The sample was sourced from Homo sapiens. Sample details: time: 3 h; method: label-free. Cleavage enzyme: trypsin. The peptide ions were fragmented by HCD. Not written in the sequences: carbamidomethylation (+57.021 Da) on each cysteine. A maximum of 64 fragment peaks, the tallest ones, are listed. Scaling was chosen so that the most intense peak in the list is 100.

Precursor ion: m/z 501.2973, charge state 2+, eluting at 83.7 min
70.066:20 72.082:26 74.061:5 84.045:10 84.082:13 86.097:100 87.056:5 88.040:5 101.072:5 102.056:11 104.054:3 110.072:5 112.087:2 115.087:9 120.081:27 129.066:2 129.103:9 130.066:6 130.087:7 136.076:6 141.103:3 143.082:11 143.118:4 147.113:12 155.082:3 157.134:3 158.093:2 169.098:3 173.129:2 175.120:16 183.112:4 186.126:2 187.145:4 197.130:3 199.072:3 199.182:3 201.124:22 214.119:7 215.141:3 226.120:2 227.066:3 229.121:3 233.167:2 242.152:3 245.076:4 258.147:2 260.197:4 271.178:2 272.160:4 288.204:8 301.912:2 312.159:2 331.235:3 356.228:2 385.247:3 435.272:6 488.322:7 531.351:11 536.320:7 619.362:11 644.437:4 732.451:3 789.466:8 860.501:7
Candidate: EDLLSLAIK
Conf.: almost certain
Formula: C45H80N10O15 | Calculated mass: 1000.5805 Da | Backbone bonds with an ion: 6 of 8 | From protein: Lysosomal-trafficking regulator (LYST, Q99698) | Residues: 1036-1044 | Observed mass: 1000.580 Da | Order not shown by the fragments: E1-D2, S5-L6
Assignments: 84.045 is immonium E-H2O | 84.082 is immonium K-NH3 | 86.097 is immonium L/I | 88.040 is immonium D | 102.056 is a1 | 129.103 is y1-H2O | 130.087 is y1-NH3 | 147.113 is y1 | 227.066 is b2-H2O | 245.076 is b2 | 260.197 is y2 | 272.160 is int SLA | 331.235 is y3 | 385.247 is int LSLA | 531.351 is y5 | 644.437 is y6